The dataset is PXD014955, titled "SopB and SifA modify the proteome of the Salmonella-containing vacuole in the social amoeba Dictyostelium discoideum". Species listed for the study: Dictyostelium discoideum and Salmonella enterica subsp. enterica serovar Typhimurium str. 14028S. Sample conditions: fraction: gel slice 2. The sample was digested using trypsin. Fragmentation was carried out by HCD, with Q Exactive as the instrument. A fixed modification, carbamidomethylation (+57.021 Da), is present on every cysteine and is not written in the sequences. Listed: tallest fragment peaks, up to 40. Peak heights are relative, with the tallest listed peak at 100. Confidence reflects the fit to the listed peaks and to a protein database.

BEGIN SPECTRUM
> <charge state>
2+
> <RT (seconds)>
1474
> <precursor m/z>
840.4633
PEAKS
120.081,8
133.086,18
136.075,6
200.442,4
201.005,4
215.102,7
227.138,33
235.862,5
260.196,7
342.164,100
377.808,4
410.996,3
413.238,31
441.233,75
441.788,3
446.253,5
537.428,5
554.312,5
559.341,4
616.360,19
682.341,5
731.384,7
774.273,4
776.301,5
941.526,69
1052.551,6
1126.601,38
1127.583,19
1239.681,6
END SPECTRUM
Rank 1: (+27.99)-VVDVLGQPIDGLGELK - good, 90%
Modifications: formylation on the N-terminus
Formula: C75H126N18O25
Calculated mass: 1678.9142 Da
Precursor error: -1.3 ppm
Bond coverage: 10 of 15
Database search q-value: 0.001
Source protein: ATP synthase subunit alpha, mitochondrial (atp1, Q9XPJ9)
Protein positions: 123-138
Labelled peaks: internal VD at 215.102 | b2+ at 227.138 | y2+ at 260.196 | b3+ at 342.164 | a4+ at 413.238 | b4+ at 441.233 | y4+ at 446.253 | b5+ at 554.312 | y5+ at 559.341 | y6+ at 616.360 | y7+ at 731.384 | y9+ at 941.526 | y10-NH3+ at 1052.551 | y11+ at 1126.601 | y12+ at 1239.681